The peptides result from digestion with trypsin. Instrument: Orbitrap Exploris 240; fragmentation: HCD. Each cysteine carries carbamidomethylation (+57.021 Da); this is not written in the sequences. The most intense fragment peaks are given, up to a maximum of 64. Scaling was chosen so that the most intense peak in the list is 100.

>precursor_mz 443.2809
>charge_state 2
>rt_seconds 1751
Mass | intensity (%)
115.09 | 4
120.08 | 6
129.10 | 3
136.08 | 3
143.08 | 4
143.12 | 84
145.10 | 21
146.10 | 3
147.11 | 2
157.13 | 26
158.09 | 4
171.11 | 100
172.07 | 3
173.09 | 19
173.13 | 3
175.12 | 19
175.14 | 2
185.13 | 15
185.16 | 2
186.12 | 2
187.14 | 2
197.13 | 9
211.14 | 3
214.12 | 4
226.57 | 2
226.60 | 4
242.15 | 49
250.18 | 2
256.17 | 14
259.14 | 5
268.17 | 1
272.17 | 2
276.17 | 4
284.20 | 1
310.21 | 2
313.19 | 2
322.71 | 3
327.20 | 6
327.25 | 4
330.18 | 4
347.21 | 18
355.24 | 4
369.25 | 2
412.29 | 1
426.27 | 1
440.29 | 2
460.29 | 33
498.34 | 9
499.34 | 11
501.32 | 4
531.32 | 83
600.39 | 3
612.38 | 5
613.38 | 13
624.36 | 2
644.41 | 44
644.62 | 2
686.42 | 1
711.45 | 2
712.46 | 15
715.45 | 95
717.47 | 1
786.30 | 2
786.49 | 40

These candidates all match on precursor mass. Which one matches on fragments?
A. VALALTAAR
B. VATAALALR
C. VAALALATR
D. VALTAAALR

C.

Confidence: 0.99
Peak annotations: {"115.09": "int AA-CO", "143.08": "int AA", "143.12": "a2", "145.10": "int AT-CO", "157.13": "int AL-CO", "158.09": "y1-NH3", "171.11": "b2", "173.09": "int AT", "175.12": "y1", "185.13": "int AL", "242.15": "b3", "256.17": "int AAL", "259.14": "y2-NH3", "276.17": "y2", "322.71": "y6²⁺", "330.18": "y3-NH3", "347.21": "y3", "355.24": "b4", "369.25": "int ALAL", "426.27": "b5", "460.29": "y4", "531.32": "y5", "644.41": "y6", "711.45": "b8", "715.45": "y7", "786.49": "y8"}